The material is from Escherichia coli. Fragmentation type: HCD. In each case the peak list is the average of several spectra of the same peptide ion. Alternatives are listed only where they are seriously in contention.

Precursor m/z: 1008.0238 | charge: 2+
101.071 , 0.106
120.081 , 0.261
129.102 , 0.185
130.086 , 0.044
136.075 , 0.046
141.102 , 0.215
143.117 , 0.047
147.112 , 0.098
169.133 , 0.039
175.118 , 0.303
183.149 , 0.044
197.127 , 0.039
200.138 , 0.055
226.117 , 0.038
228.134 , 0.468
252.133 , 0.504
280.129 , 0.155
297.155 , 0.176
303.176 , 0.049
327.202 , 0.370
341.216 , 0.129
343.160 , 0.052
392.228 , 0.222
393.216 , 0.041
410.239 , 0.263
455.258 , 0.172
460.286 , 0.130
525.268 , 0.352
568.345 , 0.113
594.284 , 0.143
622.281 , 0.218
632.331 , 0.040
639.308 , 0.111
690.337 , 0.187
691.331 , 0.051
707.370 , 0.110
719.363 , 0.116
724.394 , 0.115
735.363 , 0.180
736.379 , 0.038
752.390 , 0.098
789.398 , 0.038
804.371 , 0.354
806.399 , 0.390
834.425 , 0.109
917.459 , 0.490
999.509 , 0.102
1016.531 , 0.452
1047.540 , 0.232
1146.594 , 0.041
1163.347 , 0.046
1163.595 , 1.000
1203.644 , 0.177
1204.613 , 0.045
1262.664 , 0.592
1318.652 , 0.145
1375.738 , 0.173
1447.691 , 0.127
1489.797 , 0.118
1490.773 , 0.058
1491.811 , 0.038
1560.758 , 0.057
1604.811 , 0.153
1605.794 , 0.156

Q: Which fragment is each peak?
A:
mz,ion
175.118,y1 +R
460.286,y4 +TLA
632.331,y6 +GD
719.363,y7 +S
806.399,y8 +S
1047.540,y10 +QI
1146.594,y11 +V
1203.644,y12 +G
1318.652,y13 +D
1447.691,y14 +E
1560.758,y15 +L
228.134,b2 +(carb)-AI
327.202,b3 +V
455.258,b4 +Q
568.345,b5 +L
200.138,a2
999.509,precursor-NH3++
341.216,internal IVQ
101.071,Q immonium

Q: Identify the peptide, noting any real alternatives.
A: {"(carb)-AIVQLEDGVQISSGDTLAR": 0.99}

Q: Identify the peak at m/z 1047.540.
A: The annotation at m/z 1047.540 is y10, which stands for the last 10 residues (QISSGDTLAR), charge 1+.

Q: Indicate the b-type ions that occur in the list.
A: b2, b3, b4 and b5.

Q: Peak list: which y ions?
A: y1, y4, y6, y7, y8, y10, y11, y12, y13, y14 and y15.

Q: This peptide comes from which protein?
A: DNA-directed RNA polymerase subunit beta' (rpoC, P0A8T7), residues 1105 to 1123.